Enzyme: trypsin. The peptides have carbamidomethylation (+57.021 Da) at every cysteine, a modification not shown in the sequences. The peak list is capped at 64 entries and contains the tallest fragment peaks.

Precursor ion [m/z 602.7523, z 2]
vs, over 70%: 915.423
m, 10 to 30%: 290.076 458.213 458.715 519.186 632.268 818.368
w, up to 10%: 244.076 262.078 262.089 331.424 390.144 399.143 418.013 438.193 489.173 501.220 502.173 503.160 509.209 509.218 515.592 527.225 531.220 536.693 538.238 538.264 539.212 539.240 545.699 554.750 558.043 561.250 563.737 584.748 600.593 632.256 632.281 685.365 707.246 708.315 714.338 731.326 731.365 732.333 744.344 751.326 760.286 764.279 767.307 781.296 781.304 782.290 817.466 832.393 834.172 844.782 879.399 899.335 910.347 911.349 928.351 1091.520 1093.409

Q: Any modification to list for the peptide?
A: Yes (phosphorylation on Y8).

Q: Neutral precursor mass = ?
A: A neutral mass of 1203.490 Da follows from (m/z − 1.00728) × 2.

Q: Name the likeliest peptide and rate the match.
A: ECPSVLEY[Phospho]K
Estimated probability: 0.99

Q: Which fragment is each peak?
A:
- y_7, 915.423
- b_2, 290.076
- y_3, 519.186
- y_7 2+ M+1, 458.715
- y_7 2+, 458.213
- y_4, 632.268
- y_6, 818.368
- y_2, 390.144
- a_2, 262.089
- y_8 2+, 538.238
- y_5, 731.326

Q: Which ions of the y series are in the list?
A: y2, y3, y4, y5, y6, y7 and y8.

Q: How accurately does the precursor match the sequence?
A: By calculation the m/z is 602.7514, which means an error of +1.5 ppm.

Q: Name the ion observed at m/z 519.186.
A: The signal at m/z 519.186 corresponds to y_3, namely the last 3 residues (EYK), charge 1+.

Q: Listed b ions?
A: b2.